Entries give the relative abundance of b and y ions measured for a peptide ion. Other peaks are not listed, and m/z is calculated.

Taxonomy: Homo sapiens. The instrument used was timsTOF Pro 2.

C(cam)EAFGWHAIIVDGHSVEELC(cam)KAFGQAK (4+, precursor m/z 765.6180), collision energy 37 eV
290.081	49	b2
361.118	44	b3
403.230	100	y4
444.677	69	b7++
455.234	62	y8++
480.195	52	b8++
508.186	50	b4
511.776	43	y9++
536.737	56	b9++
550.298	32	y5
565.208	41	b5
576.298	72	y10++
621.336	68	y6
640.819	47	y11++
642.813	73	b11++
690.353	44	y12++
700.327	36	b12++
733.869	58	y13++
749.430	63	y7
751.287	44	b6
830.909	50	y15++
888.423	25	y16++
909.461	69	y8
937.957	49	y17++
959.383	38	b8
994.499	58	y18++
1019.460	36	b18++
1022.545	6	y9
1051.041	44	y19++
1072.467	18	b9
1076.002	44	b19++
1086.560	49	y20++
1151.588	15	y10
1155.089	27	y21++
1156.017	29	b20++
1185.551	21	b10
1276.639	19	y23++

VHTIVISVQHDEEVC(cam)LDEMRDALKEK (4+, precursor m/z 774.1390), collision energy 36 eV
237.135	47	b2
338.182	30	b3
404.250	28	y3
451.266	50	b4
489.293	59	b9++
517.334	68	y4
550.335	55	b5
557.822	39	b10++
588.372	44	y5
615.336	60	b11++
663.419	52	b6
679.857	53	b12++
750.451	35	b7
754.366	31	y12++
849.519	33	b8
868.421	46	y14++
932.943	68	y15++
977.578	5	b9
990.456	47	y16++
1058.985	100	y17++
1123.015	24	y18++
1216.065	37	y20++
1272.607	45	y21++
1487.749	29	b13

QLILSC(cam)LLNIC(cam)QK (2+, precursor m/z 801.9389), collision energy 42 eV
355.234	26	b3
435.202	25	y3
468.318	13	b4
548.286	69	y4
555.350	26	b5
662.329	30	y5
775.413	100	y6
1048.528	33	y8
1135.560	28	y9
1248.644	33	y10
1361.728	27	y11
1456.765	16	b12
1474.812	45	y12

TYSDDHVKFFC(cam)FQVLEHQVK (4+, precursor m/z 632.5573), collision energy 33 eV
374.240	61	y3
377.216	68	y6++
426.751	70	y7++
511.299	83	y4
640.341	55	y5
644.329	82	y10++
700.801	77	b11++
753.425	100	y6
774.335	45	b12++
818.332	52	b7
852.494	67	y7
946.427	48	b8
980.552	40	y8
1287.651	58	y10